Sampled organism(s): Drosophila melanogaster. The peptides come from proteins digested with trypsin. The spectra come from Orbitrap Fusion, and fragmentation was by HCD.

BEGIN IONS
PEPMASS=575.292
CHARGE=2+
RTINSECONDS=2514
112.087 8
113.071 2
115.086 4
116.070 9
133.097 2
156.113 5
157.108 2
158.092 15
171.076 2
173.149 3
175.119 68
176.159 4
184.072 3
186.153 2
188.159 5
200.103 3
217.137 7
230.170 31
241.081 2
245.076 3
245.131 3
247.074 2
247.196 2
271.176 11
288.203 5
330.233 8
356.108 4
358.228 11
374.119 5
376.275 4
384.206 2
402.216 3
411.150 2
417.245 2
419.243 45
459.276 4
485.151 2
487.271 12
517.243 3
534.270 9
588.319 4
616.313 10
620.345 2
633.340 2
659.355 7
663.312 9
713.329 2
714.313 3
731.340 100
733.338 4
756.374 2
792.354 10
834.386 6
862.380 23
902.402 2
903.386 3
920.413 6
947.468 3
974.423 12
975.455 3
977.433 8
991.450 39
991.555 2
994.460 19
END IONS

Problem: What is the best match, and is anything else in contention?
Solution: {"[TMT6plex]-QEEDMLR": "very strong, 99%"}

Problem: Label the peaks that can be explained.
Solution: 175.119 is y1, 288.203 is y2, 419.243 is y3, 534.270 is y4, 663.312 is y5, 792.354 is y6, 358.228 is b1, 487.271 is b2, 616.313 is b3, 731.340 is b4, 862.380 is b5, 157.108 is y1-H2O, 158.092 is y1-NH3, 271.176 is y2-NH3, 402.216 is y3-NH3, 517.243 is y4-NH3, 713.329 is b4-H2O, 714.313 is b4-NH3, 330.233 is a1, 459.276 is a2, 588.319 is a3, 834.386 is a5, 217.137 is internal ML-CO, 245.076 is internal ED, 245.131 is internal ML, 247.074 is internal DM, 356.108 is internal EED-H2O, 374.119 is internal EED, 112.087 is immonium R-NH3, 230.170 is tag ion

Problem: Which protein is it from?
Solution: Protein no-on-transient A (nonA, Q04047), residues 591 to 597 (other genes whose proteins hold it: 1).

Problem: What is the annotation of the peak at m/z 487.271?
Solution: The annotation at m/z 487.271 is b2, which stands for the first 2 residues (QE), charge 1+.